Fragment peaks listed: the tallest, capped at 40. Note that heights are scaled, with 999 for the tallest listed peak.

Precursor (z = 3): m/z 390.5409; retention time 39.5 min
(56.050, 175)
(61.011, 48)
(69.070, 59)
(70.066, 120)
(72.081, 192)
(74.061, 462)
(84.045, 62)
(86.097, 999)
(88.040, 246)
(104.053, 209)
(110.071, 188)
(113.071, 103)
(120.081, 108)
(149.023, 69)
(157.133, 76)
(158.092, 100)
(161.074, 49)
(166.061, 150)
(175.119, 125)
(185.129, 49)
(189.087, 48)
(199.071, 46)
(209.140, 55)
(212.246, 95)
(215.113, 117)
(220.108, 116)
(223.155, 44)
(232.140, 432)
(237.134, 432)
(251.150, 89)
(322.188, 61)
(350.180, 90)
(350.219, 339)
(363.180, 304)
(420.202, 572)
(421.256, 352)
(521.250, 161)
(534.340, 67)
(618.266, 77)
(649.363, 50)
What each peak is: 175.119 is y1+ | 232.140 is y2+ | 363.180 is y3+ | 420.202 is y4+ | 521.250 is y5+ | 237.134 is b2+ | 350.219 is b3+ | 421.256 is b4+ | 534.340 is b5+ | 649.363 is b6+ | 158.092 is y1-NH3+ | 215.113 is y2-NH3+ | 618.266 is y6-H2O+ | 209.140 is a2+ | 157.133 is int. LA-CO | 185.129 is int. LA | 223.155 is int. HL-CO | 251.150 is int. HL | 322.188 is int. HLA | 72.081 is immonium V | 74.061 is immonium T | 86.097 is immonium L/I | 88.040 is immonium D | 104.053 is immonium M | 110.071 is immonium H
Best hit: VHLAIDTGMGR (confidence 99%)
Precursor mass error: -1.2 ppm | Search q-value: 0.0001 | Precursor neutral mass: 1168.601 Da | Order not fixed by the main ion series: V1-H2

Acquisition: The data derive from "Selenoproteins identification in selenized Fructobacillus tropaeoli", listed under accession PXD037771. The analysed material came from Fructobacillus tropaeoli. Sample conditions: strain: CRL 2034; material: cell-free extract; medium: MRSf; time: 24 h growth; extract: size-exclusion chromatography selenium peak fraction, trypsin digest. Peptides were generated by digestion with trypsin. Tandem mass spectra were obtained on Q Exactive HF by means of HCD fragmentation.